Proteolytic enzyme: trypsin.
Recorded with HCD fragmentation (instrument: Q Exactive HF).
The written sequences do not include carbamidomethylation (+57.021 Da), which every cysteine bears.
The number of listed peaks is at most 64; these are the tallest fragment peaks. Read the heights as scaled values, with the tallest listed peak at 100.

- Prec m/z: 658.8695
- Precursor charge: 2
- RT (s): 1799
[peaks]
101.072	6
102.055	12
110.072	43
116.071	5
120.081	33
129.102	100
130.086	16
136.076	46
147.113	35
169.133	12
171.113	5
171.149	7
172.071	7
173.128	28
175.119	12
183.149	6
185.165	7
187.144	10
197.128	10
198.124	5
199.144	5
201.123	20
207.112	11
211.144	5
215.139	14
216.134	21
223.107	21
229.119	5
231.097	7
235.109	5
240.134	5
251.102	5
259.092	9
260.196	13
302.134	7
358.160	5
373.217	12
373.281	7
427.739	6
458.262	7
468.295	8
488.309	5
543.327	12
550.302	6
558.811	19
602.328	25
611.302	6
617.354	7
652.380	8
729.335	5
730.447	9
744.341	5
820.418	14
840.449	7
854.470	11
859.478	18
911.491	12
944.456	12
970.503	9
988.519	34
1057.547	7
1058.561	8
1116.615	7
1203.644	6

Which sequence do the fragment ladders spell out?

The precursor m/z of 658.8695 at charge 2+ translates to a neutral mass of 1315.724 Da.

y series, C-terminal residue first, counted from water plus a proton (19.018):
y1 147.113: +128.095 = K
y2 260.196: +113.083 = L/I
y3 373.281: +113.085 = L/I
y4 488.309: +115.028 = D
y5 617.354: +129.045 = E
y7 859.478: +242.124 = perhaps E + L/I, or K + N (order unknown)
y8 988.519: +129.041 = E
y9 1116.615: +128.096 = K
y10 1203.644: +87.029 = S
Delta mass, final y ion to intact peptide (MH+): 113.09 = L/I

The b ions, taken from the N-terminus, build up from a proton (1.007):
b2 201.123: +200.116 = perhaps L/I + S, or T + V (order unknown)
b4 458.262: +257.139 = perhaps E + K, or R + T (order unknown)
b(n) 944.456: +486.194 = a gap that this step does not resolve
b(n) 1057.547: +113.091 = L/I
End of the b ladder to MH+ - H2O: 241.17 = perhaps K + L/I (order unknown)

From these steps alone: LSKE(242.124 Da)EDLLK. Each L may be isoleucine.

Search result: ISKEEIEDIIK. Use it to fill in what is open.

242.124: EI, 242.127 by calculation
Its calculated mass is 1315.723 Da, and the precursor gives 1315.724.

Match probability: 0.99
Assignments:
* 129.102 = y(1)-18
* 147.113 = y(1)
* 988.519 = y(8)
* 173.128 = a(2)
* 602.328 = y(10)^2
* 201.123 = b(2)
* 558.811 = y(9)^2
* 859.478 = y(7)
* 130.086 = y(1)-17
* 260.196 = y(2)
* 102.055 = imm. E
* 944.456 = b(8)
* 970.503 = y(8)-18
* 1057.547 = b(9)
* 1116.615 = y(9)
* 458.262 = b(4)
* 617.354 = y(5)
* 373.281 = y(3)
* 1203.644 = y(10)
* 550.302 = y(9)-17^2
* 358.160 = int IED
* 488.309 = y(4)